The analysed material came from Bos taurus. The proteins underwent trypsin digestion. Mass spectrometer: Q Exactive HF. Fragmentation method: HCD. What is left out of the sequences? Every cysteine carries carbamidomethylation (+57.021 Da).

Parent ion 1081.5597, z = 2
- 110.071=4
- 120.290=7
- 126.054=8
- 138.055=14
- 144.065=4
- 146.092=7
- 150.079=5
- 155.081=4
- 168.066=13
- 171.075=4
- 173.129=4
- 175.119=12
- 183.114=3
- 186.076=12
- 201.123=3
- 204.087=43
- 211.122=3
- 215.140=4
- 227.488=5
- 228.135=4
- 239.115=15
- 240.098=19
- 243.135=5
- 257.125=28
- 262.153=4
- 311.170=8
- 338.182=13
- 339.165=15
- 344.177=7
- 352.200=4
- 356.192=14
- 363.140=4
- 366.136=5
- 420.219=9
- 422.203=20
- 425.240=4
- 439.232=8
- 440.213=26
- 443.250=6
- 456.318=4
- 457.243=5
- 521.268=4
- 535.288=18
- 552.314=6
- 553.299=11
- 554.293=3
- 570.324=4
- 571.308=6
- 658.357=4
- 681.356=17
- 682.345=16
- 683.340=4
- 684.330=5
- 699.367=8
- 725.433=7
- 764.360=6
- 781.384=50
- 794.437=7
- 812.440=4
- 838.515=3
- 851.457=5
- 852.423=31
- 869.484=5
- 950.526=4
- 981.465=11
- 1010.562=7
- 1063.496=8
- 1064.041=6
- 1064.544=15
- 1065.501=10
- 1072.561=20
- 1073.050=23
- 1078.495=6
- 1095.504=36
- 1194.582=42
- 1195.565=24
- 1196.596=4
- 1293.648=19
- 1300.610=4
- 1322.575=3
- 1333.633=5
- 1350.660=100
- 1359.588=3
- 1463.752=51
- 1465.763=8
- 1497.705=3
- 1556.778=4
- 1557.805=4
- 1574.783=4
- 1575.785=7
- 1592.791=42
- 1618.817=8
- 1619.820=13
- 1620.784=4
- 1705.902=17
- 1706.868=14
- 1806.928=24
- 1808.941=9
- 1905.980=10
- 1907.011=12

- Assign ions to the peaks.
  1350.66 y13
1463.75 y14
781.38 y7
1194.58 y11
1592.79 y15
1095.50 y10
852.42 y8
257.13 b2
440.21 b4-NH3
1806.93 y17
1073.05 prec-NH3²⁺
1072.56 prec-H2O²⁺
240.10 b2-NH3
1293.65 y12
681.36 b6-H2O
682.35 b6-NH3
239.12 b2-H2O
339.17 b3-NH3
356.19 b3
338.18 b3-H2O
175.12 y1
553.30 b5-NH3
981.47 y9
1905.98 y18
420.22 y4
699.37 b6
439.23 b4-H2O
1575.79 y15-NH3
794.44 b7-H2O
764.36 y7-NH3
552.31 b5-H2O
443.25 int VTLE
1078.50 y10-NH3
457.24 b4
684.33 y6
869.48 b8
1333.63 y13-NH3
851.46 b8-H2O
243.14 int LE
228.14 int QV
215.14 int TL
950.53 b9-H2O
521.27 y5
262.15 y2
812.44 b7
1574.78 y15-H2O
173.13 int VT-CO
570.32 b5
201.12 int VT
183.11 int VT-H2O

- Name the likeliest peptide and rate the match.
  {"QQVTLEIGVVNEAPYTGTSR": 0.99}

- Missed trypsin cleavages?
  No missed sites.

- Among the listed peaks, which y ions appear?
  y1, y2, y4, y5, y6, y7, y8, y9, y10, y11, y12, y13, y14, y15, y17 and y18.

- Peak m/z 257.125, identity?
  m/z 257.125 corresponds to b2, i.e. the first 2 residues (QQ), charge 1+.